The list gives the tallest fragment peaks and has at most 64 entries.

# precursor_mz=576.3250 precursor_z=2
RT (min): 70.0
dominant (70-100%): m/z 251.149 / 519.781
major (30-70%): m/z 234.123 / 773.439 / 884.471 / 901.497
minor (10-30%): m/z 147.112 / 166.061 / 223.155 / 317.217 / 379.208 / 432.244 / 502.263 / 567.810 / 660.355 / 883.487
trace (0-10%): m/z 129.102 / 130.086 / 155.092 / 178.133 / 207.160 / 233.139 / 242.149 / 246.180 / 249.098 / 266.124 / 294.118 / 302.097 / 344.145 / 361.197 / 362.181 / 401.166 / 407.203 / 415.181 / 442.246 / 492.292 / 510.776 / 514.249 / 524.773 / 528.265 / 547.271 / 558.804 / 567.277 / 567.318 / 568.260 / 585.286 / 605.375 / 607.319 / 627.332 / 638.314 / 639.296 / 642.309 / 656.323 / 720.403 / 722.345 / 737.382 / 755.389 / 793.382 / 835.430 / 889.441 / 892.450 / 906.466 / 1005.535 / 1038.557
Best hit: LHQLLEEAAK, probability 50%; HLQLLEEAAK, probability 25%; something else, probability 25%
Observed mass: 1150.635 Da
Interpreted peaks for the first candidate:
251.149  b2
519.781  y9^2
901.497  y8
773.439  y7
884.471  y8-NH3
379.208  b3
567.810  precursor-NH3^2
147.112  y1
660.355  y6
223.155  a2
883.487  y8-H2O
547.271  y5
130.086  y1-NH3
492.292  b4
129.102  y1-H2O
266.124  internal HQ
1005.535  b9
567.318  precursor-H2O^2
605.375  b5
361.197  b3-H2O
442.246  y8-H2O^2
362.181  b3-NH3
401.166  internal EEAA
510.776  y9-H2O^2
233.139  b2-H2O
242.149  internal QL
1038.557  y9

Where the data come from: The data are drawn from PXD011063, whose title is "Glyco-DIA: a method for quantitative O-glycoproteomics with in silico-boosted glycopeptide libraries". The sample originates from Homo sapiens. Method development for quantitative O-glycoproteomics using data-independent acquisition with a spectral library of core1 O-glycopeptides built from cell lines and human serum. Sample conditions: material: serum; depletion: top 12 abundant proteins depleted; extract: Jacalin lectin enrichment (T/Tn glycopeptides), high-pH fractionated. Enzyme used for proteolysis: trypsin. These are HCD spectra acquired on Orbitrap Fusion.